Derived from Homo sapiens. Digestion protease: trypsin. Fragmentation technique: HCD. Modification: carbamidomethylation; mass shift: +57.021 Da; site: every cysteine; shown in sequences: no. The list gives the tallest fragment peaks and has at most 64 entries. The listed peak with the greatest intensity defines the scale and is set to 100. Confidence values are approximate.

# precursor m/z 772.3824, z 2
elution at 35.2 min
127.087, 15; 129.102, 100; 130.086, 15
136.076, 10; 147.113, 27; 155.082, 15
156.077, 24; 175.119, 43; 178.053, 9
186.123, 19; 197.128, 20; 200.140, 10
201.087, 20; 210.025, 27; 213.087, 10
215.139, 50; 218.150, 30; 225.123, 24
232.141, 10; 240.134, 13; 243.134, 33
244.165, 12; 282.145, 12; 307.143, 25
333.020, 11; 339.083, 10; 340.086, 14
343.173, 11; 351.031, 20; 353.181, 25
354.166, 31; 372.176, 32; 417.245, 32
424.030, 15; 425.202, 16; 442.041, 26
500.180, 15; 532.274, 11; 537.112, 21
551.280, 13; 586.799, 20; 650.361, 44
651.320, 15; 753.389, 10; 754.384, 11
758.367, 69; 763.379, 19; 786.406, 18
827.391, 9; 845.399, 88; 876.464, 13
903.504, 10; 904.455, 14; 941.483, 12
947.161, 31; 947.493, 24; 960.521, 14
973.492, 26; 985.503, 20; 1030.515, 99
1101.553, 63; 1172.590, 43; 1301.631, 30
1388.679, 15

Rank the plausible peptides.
{"ELQ(+0.98)AAGKSPEDLER": 0.99}

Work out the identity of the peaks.
1030.515: y9 | 845.399: y7 | 758.367: y6 | 1101.553: y10 | 215.139: a2 | 1172.590: y11 | 175.119: y1 | 243.134: b2 | 372.176: b3 | 417.245: y3 | 354.166: b3-H2O | 1301.631: y12 | 973.492: y8 | 225.123: b2-H2O | 201.087: internal Q(+0.98)A | 586.799: y11^2 | 186.123: internal GK | 763.379: p-H2O^2 | 786.406: b8 | 425.202: b4-H2O | 651.320: y12^2 | 551.280: y10^2 | 532.274: y4 | 827.391: y7-H2O

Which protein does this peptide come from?
Glucose-6-phosphate isomerase (GPI, P06744), residues 448 to 461.

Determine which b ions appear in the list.
b2, b3 and b8.

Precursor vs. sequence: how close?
-1.5 ppm, based on a calculated m/z of 772.3836.

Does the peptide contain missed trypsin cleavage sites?
Yes: after K7 (1 in all).